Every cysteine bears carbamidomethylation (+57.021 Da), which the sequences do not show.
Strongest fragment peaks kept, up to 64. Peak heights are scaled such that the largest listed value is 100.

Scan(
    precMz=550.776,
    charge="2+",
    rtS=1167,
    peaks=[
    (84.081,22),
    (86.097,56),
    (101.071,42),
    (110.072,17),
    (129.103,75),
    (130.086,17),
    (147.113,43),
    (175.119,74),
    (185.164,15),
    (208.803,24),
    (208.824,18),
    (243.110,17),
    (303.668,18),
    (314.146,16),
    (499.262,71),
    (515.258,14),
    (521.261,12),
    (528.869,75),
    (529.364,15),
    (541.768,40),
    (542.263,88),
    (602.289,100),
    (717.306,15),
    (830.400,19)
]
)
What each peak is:
m/z 175.119: y1
m/z 515.258: y5
m/z 602.289: y6
m/z 830.400: y8
m/z 499.262: b4
m/z 541.768: p-18(2+)
m/z 542.263: p-17(2+)
m/z 86.097: imm(L/I)
Interpretation: NRLDSPGGER, 0.99
Formula: C43H73N17O17
Calculated mass: 1099.5370 Da
Bonds covered: 4 of 9
Observed mass: 1099.537 Da
Order not fixed by the main ion series: N1-R2, L3-D4, P6-E9

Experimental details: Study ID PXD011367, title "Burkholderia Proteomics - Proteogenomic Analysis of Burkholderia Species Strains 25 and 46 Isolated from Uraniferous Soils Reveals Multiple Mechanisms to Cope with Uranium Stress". The material is from Burkholderia sp. H5.7(2011). Sample details: strain: SRS-46; genome: SAMN08567954; material: cells; treatment: uranyl nitrate; dose: 1000 µM uranium; time: 1 day; medium: 4 M medium with 0.04% yeast extract. Proteolysis was carried out with trypsin. Instrument = Q Exactive.